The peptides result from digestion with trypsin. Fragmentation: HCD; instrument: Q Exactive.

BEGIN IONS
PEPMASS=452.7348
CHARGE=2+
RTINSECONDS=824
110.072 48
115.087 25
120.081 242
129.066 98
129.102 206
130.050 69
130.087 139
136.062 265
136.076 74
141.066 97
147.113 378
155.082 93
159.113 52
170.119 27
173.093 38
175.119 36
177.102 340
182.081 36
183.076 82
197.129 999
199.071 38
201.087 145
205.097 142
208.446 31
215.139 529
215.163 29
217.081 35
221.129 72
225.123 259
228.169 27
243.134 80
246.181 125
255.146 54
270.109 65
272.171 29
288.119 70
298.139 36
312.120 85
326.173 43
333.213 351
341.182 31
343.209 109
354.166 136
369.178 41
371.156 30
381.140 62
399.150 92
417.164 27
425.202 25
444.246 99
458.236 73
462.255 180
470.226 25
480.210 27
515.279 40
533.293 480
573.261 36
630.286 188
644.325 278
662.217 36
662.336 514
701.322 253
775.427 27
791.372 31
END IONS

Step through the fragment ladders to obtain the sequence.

The precursor has m/z 452.7348 and charge 2+, which gives a neutral mass of 903.455 Da.

We read the y series from the C-terminus, starting from water plus a proton (19.018):
y1 147.113: +128.095 = K
y2 246.181: +99.068 = V
y3 333.213: +87.032 = S
y4 462.255: +129.042 = E
y5 533.293: +71.038 = A
y6 662.336: +129.043 = E
y7 775.427: +113.091 = L/I
From the last y ion to the whole peptide (MH+): 129.04 = E

Peptide matched to the spectrum: ELEAESVK, computed mass 903.455 Da. The ladders do not distinguish L from I.

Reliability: very high, 99%
Identified fragments:
  147.113 y1
  246.181 y2
  333.213 y3
  462.255 y4
  533.293 y5
  662.336 y6
  775.427 y7
  243.134 b2
  129.102 y1-H2O
  130.087 y1-NH3
  228.169 y2-H2O
  444.246 y4-H2O
  515.279 y5-H2O
  644.325 y6-H2O
  225.123 b2-H2O
  354.166 b3-H2O
  425.202 b4-H2O
  215.139 a2
  173.093 int. EA-CO
  183.076 int. EA-H2O
  199.071 int. ES-H2O
  201.087 int. EA
  217.081 int. ES
  270.109 int. AES-H2O
  288.119 int. AES
  417.164 int. EAES